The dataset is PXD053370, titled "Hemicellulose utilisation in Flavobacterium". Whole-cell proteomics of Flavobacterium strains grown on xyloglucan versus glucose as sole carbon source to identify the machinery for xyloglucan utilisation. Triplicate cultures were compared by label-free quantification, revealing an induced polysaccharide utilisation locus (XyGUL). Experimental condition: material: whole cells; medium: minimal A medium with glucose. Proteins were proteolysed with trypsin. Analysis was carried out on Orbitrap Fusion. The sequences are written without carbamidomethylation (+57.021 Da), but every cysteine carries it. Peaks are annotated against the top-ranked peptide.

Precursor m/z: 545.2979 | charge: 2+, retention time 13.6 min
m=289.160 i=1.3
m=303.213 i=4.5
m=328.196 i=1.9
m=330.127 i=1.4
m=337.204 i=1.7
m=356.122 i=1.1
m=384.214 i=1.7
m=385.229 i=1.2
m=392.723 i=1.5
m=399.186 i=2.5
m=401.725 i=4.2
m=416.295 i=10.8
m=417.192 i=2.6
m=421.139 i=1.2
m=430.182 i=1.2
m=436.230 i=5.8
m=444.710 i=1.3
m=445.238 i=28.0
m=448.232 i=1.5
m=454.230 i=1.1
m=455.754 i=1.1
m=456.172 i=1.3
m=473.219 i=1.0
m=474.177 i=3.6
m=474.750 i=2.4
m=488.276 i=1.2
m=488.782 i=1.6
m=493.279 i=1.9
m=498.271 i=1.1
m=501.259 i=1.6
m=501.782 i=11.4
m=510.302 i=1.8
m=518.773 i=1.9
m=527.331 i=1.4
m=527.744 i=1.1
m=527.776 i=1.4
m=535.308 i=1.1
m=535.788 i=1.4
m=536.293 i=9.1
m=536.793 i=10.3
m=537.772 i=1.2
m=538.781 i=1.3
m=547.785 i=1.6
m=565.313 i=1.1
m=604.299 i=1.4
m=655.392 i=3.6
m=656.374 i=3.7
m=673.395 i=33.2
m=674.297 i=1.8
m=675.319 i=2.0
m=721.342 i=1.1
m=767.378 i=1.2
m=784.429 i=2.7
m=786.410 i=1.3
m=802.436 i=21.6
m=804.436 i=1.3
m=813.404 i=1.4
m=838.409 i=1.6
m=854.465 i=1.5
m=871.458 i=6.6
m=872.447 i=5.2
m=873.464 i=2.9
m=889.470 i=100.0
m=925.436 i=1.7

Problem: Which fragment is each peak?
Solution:
* 303.21 = y2
* 416.30 = y3
* 673.40 = y5
* 337.20 = y5(2+)
* 802.44 = y6
* 401.73 = y6(2+)
* 889.47 = y7
* 445.24 = y7(2+)
* 501.78 = y8(2+)
* 417.19 = b4
* 674.30 = b6
* 527.33 = y4-NH3
* 655.39 = y5-H2O
* 656.37 = y5-NH3
* 328.20 = y5-H2O(2+)
* 784.43 = y6-H2O
* 392.72 = y6-H2O(2+)
* 871.46 = y7-H2O
* 872.45 = y7-NH3
* 436.23 = y7-H2O(2+)
* 399.19 = b4-H2O
* 536.29 = precursor-H2O(2+)
* 536.79 = precursor-H2O(2+)+i

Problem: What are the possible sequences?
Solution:
#1 SLSEEQLKR (very strong)

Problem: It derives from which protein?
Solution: DinB superfamily protein (BB050_03718, A0AAC9D381, Flavobacterium anhuiense), residues 129 to 137; number of other genes with the same peptide: 1.

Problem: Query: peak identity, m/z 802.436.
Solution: The ion at m/z 802.436 is y6, corresponding to the last 6 residues (EEQLKR), charge 1+.

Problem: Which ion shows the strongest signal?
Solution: The ion at m/z 889.470 is y7, corresponding to the last 7 residues (SEEQLKR), charge 1+.